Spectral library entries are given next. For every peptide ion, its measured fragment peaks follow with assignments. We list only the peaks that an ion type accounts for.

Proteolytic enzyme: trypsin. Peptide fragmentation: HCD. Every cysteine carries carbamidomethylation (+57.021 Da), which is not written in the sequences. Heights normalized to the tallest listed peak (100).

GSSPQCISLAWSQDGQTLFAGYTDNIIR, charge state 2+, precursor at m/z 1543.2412
226.118; 40% (internal PQ)
386.150; 40% (internal PQC)
473.183; 13% (internal SPQC)
499.234; 29% (internal PQCI)
515.332; 90% (y4)
586.270; 25% (internal PQCIS)
617.240; 14% (b6)
630.359; 17% (y5)
712.306; 16% (b7-H2O)
731.412; 36% (y6)
799.344; 9% (b8-H2O)
894.462; 17% (y7)
930.435; 11% (b9)
951.487; 58% (y8)
983.453; 19% (b10-H2O)
1001.473; 15% (b10)
1022.527; 77% (y9)
1169.591; 58% (y10)
1282.681; 29% (y11)
1383.738; 27% (y12)
1427.719; 12% (y25^2+)
1568.812; 73% (y14)
1683.824; 27% (y15)
1794.887; 11% (y16-NH3)
1811.895; 25% (y16)
1898.934; 100% (y17)
2085.016; 93% (y18)
2139.034; 13% (y19-NH3)
2156.041; 84% (y19)
2269.095; 21% (y20)
2339.110; 12% (y21-NH3)
2356.142; 39% (y21)
2469.210; 11% (y22)
Chance of being right: 0.99